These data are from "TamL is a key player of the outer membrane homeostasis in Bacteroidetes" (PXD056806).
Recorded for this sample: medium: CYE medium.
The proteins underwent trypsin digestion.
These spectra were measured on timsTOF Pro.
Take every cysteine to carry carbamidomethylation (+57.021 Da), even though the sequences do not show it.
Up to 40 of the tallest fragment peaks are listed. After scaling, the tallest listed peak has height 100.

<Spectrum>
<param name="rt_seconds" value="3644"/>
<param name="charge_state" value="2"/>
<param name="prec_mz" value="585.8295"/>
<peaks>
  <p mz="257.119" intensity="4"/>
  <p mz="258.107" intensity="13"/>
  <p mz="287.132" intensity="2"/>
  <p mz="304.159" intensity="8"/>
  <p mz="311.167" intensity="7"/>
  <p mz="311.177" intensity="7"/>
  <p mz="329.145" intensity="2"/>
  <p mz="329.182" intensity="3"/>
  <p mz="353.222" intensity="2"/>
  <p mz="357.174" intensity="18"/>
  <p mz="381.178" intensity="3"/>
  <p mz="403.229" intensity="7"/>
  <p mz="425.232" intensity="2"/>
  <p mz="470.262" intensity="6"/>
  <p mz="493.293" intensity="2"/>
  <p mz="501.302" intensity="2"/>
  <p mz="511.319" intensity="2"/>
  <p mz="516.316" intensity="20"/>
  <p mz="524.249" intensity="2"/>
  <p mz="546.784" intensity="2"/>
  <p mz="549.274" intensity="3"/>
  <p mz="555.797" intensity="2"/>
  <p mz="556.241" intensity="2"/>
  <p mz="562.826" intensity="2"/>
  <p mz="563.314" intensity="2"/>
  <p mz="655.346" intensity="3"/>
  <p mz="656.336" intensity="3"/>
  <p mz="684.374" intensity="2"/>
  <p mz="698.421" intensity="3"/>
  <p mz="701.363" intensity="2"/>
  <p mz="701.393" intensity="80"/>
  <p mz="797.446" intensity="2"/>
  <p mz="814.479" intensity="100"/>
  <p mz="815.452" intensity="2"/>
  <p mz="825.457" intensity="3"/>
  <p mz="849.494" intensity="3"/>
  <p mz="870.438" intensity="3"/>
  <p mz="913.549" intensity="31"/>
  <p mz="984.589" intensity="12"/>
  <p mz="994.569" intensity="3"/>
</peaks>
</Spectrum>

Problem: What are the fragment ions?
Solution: 304.159 [y2+], 403.229 [y3+], 516.316 [y4+], 701.393 [y6+], 814.479 [y7+], 913.549 [y8+], 984.589 [y9+], 258.107 [b3+], 357.174 [b4+], 470.262 [b5+], 655.346 [b7+], 287.132 [y2-NH3+], 684.374 [y6-NH3+], 797.446 [y7-NH3+], 849.494 [b9-H2O+], 329.182 [a4+]

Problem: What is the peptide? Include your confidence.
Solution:
#1 AN(+0.98)AVLNALVER (98%)

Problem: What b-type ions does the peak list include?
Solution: b3, b4, b5 and b7.

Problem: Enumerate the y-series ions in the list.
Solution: y2, y3, y4, y6, y7, y8 and y9.

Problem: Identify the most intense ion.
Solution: For m/z 814.479, the assignment is y7+: the last 7 residues (LNALVER), charge 1+.